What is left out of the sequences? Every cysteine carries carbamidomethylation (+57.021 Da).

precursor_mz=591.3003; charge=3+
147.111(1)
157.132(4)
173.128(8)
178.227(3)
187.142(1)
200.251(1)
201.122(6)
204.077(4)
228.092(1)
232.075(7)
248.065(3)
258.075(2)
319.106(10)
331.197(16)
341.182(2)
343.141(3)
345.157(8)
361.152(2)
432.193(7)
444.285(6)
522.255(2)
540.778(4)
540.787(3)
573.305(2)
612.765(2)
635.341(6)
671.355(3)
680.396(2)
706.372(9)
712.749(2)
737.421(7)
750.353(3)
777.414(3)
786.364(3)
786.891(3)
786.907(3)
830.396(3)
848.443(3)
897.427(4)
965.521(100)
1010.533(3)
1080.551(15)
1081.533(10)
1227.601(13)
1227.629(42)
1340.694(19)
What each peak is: 147.111 [y1], 331.197 [y3], 444.285 [y4], 680.396 [y6], 737.421 [y7], 965.521 [y9], 1080.551 [y10], 540.778 [y10++], 1227.629 [y11], 1340.694 [y12], 706.372 [y13++], 201.122 [b2], 361.152 [b3], 432.193 [b4], 343.141 [b3-H2O], 173.128 [a2], 204.077 [internal CA-CO], 232.075 [internal CA], 319.106 [internal SCA], 345.157 [internal CAI]
Best candidate: LSCAIFDPMGHVLPSK (0.99)
Modifications: only the fixed ones; Molecular formula: C79H126N20O22S2; Intensity explained: 76%; Backbone bonds with an ion: 11 of 15; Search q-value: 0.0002; Protein's organism: Drosophila melanogaster; Stretches of unproven order: L1-S2, P8-M9, H11-V12, P14-S15

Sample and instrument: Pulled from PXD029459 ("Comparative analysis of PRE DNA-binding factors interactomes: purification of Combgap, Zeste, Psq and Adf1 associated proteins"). The sample derives from Drosophila melanogaster. Sample details: strain: S2 cells; material: nuclear extract; extract: immunoprecipitation eluate. Digestion enzyme: trypsin. Instrument of acquisition: Orbitrap Fusion Lumos.